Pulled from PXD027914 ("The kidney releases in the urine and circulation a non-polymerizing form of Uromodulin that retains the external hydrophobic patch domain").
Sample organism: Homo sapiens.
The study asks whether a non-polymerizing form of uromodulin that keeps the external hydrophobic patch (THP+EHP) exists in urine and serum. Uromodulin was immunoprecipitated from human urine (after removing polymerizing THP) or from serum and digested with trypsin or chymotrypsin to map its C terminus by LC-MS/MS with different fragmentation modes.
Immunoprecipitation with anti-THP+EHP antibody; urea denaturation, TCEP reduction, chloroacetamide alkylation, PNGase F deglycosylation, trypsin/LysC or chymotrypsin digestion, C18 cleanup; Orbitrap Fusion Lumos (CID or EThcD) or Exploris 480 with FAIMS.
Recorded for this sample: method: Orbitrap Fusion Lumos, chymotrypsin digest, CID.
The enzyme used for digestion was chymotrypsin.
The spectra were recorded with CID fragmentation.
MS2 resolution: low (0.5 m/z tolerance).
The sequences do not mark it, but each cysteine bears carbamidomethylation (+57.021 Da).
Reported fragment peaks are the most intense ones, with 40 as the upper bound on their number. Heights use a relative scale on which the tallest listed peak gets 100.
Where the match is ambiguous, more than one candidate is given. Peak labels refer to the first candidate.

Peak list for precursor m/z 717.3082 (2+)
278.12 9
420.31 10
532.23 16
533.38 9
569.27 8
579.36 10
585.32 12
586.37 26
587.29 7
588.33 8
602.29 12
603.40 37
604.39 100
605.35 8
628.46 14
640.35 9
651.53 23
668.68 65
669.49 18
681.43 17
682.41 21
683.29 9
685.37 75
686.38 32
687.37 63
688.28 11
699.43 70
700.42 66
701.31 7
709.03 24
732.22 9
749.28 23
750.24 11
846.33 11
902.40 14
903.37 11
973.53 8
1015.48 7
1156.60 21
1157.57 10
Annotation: 278.12 -> y2, 588.33 -> y5, 685.37 -> y6, 902.40 -> y8, 973.53 -> y9, 532.23 -> b5, 749.28 -> b7, 846.33 -> b8, 1156.60 -> b11, 628.46 -> b12^2+, 732.22 -> b7-17, 686.38 -> y6 M+1, 750.24 -> b7 M+1, 1157.57 -> b11 M+1
First choice: TCQAAGCPPGRVC
Probability correct: 99%
Mods: only the fixed ones
Formula: C55H92N20O19S3
Monoisotopic mass: 1432.6010 Da
Explained intensity: 28%
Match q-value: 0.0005
Protein match: IgGFc-binding protein (FCGBP, Q9Y6R7)
Location: 5207-5219
Stretches of unproven order: T1-A4, G6-C7, P9-R11